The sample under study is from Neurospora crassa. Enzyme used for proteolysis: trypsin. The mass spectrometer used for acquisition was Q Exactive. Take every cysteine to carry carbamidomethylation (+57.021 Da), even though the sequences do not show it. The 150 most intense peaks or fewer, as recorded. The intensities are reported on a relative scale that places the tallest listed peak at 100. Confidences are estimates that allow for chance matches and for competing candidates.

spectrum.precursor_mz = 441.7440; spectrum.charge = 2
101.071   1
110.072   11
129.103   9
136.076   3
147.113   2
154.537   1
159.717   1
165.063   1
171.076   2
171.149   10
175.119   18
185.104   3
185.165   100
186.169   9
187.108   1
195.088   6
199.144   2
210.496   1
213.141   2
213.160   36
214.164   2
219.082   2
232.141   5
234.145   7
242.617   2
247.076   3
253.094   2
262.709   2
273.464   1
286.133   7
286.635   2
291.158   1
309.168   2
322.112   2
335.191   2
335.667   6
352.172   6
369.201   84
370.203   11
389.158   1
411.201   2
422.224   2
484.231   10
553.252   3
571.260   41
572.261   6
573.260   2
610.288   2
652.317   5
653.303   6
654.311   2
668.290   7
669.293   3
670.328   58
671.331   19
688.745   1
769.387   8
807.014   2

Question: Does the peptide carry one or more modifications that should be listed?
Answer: No, none to report.

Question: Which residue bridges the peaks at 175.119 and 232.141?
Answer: Gap of 57.022 observed, consistent with residue mass 57.021 for glycine (G).

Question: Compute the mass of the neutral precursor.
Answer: The calculation (m/z − 1.00728) × 2 returns 881.473 Da.

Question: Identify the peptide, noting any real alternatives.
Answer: LVVSDHGR (99%)

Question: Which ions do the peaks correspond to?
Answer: [(110.072, "immonium H"), (171.149, "internal VV-28"), (175.119, "y1"), (185.165, "a2"), (186.169, "a2+i"), (187.108, "internal VS"), (195.088, "internal HG"), (199.144, "internal VV"), (213.160, "b2"), (214.164, "b2+i"), (232.141, "y2"), (242.617, "y4(2+)"), (253.094, "internal DH"), (286.133, "y5(2+)"), (286.635, "y5(2+)+i"), (335.667, "y6(2+)"), (352.172, "y3-17"), (369.201, "y3"), (370.203, "y3+i"), (484.231, "y4"), (553.252, "y5-18"), (571.260, "y5"), (572.261, "y5+i"), (573.260, "y5+2i"), (652.317, "y6-18"), (653.303, "y6-17"), (654.311, "y6-17+i"), (670.328, "y6"), (671.331, "y6+i")]

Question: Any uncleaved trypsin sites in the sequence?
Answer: There are none.

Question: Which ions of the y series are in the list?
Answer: y1, y2, y3, y4, y5 and y6.